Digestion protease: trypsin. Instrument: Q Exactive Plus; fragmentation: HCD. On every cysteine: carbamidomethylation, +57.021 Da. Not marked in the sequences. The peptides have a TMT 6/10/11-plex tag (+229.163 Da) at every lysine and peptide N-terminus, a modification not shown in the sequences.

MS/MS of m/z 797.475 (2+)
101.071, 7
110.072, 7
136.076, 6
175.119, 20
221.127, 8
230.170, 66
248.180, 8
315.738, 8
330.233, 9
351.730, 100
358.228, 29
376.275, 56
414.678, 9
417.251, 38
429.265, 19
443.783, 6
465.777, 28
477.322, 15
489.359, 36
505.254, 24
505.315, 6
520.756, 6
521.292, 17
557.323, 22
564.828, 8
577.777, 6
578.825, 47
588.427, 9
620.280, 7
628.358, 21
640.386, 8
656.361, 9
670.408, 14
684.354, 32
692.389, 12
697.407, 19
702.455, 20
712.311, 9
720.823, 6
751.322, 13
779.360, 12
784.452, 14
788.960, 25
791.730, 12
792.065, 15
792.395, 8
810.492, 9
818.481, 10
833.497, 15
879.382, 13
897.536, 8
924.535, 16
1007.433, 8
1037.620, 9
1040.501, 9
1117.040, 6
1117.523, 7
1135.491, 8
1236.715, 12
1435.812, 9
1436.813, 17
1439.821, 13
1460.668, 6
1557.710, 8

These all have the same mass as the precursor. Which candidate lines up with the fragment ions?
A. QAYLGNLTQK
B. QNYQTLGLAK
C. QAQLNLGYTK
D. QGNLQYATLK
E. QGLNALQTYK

C fits best.

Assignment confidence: 99%
Matched peaks: 230.170 [tag ion]; 376.275 [y1+]; 358.228 [b1+]; 788.960 [precursor-NH3++]; 557.323 [b3+]; 697.407 [y4+]; 429.265 [b2+]; 924.535 [y6+]; 477.322 [y2+]; 784.452 [b5+]; 670.408 [b4+]; 1236.715 [y9+]; 810.492 [y5+]; 330.233 [a1+]; 1037.620 [y7+]; 897.536 [b6+]; 640.386 [y3+]; 101.071 [imm(Q)]; 136.076 [imm(Y)]